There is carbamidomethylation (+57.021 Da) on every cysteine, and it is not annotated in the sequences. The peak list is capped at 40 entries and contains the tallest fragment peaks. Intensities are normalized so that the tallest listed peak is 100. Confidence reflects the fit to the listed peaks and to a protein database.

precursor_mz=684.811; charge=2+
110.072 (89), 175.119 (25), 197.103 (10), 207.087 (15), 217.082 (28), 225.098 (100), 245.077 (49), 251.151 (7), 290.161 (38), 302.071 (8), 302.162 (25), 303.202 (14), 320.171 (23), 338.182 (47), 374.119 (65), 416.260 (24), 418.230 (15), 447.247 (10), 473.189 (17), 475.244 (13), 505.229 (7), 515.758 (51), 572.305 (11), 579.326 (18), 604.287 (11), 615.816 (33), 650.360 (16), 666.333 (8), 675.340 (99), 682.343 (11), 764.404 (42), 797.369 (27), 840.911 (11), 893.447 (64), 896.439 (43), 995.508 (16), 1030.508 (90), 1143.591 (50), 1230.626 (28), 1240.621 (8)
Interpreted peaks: 374.119 (b3); 245.077 (b2); 896.439 (y8); 217.082 (a2); 797.369 (y7); 473.189 (b4); 995.508 (y9); 418.230 (y4); 303.202 (y3); 682.343 (y6)
Best candidate: DEEVVDTYN(deam)GVK
Probability: 0.99
Modified residues: deamidation on N9 | Bond coverage: 7 of 11 | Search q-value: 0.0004 | Neutral mass: 1367.607 Da | Residues whose order the peaks leave open: D1-E2, T7-Y8, G10-K12

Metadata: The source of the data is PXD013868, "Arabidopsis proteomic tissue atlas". The sample derives from Arabidopsis thaliana. Experimental condition: strain: Columbia-0; genotype: wild type. Cleaved with trypsin. Acquisition: HCD on Q Exactive HF.